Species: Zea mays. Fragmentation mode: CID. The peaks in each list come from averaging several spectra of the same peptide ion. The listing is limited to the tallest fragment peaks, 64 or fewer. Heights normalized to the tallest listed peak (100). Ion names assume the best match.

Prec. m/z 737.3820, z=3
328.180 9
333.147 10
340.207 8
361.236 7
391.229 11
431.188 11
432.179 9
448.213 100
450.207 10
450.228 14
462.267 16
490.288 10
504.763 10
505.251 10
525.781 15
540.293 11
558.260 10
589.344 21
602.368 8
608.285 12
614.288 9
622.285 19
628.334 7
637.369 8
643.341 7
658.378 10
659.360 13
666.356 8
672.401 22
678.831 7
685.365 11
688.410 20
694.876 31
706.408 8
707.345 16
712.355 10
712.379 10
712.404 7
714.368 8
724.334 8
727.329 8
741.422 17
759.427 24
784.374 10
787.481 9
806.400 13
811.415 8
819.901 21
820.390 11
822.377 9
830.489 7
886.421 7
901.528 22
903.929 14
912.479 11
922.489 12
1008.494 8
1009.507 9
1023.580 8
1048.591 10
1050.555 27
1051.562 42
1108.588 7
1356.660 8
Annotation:
- y4, 448.213
- y8, 822.377
- b7, 672.401
- b8 +S, 759.427
- b9 +Y, 922.489
- b10 +Q, 1050.555
- y3-H2O, 333.147
- y4-NH3, 431.188
- b8-H2O, 741.422
- PPPV internal, 391.229
- PPPVA internal, 462.267
Peptide candidates:
* PLPPPVASYQPAVAMSGVPQGF: 90%
Modifications: none
Explained intensity: 30%
Bonds covered: 6 of 21